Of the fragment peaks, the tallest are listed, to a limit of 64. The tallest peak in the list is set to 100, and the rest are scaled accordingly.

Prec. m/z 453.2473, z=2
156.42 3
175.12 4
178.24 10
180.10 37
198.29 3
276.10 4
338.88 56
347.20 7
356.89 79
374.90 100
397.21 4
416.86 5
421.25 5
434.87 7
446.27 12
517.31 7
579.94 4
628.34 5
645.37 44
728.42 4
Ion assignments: 175.12 (y(1)), 347.20 (y(3)), 446.27 (y(4)), 517.31 (y(5)), 645.37 (y(6)), 628.34 (y(6)-NH3), 421.25 (p-CH4SO++)
Suggested sequence: LM[Oxidation]QAVTAR (confidence 99%)
Mods: oxidation on M2 | Elemental formula: C37H68N12O12S | Calculated mass: 904.4800 Da | Bond coverage: 5 of 7 | Neutral mass: 904.480 Da

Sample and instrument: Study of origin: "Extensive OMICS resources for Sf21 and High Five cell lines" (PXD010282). Organisms in this study: Spodoptera frugiperda and Trichoplusia ni. Conditions of this sample: strain: High Five; material: cells; extract: tryptic peptides, high pH reversed-phase prefractionated; method: MaxQuant Andromeda peak list, HCD FTMS. The protease here was trypsin. Fragment m/z values are singly charged equivalents where a charge could be assigned, and as recorded otherwise.